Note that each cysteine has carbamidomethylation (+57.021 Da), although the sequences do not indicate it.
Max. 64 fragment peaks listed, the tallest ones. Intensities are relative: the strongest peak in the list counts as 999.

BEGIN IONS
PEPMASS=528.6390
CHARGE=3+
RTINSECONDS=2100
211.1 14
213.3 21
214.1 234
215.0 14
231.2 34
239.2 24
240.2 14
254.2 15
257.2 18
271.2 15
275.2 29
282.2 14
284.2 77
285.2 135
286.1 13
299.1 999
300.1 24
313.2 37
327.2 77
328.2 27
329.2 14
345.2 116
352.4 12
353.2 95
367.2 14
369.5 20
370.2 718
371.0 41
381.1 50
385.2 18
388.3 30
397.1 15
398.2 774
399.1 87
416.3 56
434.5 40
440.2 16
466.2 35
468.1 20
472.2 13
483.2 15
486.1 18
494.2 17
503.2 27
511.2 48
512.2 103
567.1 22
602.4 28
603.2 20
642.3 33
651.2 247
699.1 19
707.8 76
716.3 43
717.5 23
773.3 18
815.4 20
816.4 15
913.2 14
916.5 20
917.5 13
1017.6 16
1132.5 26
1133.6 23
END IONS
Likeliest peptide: AVLPADTTVNVDIKK - 90%
Backbone bonds with an ion: 10 of 14
Source protein: Spore germination protein GerM (gerM, P39072)
Position in protein: 127-141
Species: Bacillus subtilis
Peaks accounted for: y2 275.2, b3 284.2, a4 353.2, y3-H2O 370.2, b4 381.1, y3 388.3, y4 503.2, y12^2+ 651.2, y6 716.3, y6 isotope 717.5, y7 815.4, y8 916.5, y8 isotope 917.5, y9 1017.6, y10 1132.5, y10 isotope 1133.6

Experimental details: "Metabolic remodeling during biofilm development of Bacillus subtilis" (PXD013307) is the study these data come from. The sample was prepared from Bacillus subtilis subsp. subtilis NCIB 3610 = ATCC 6051 = DSM 10. Conditions of this sample: strain: NCIB 3610; material: pellicle biofilm cells; time: 28 h. Peptides were produced with trypsin as the protease. Spectra were acquired by HCD fragmentation. Expect fragment mass errors of up to 0.5 m/z.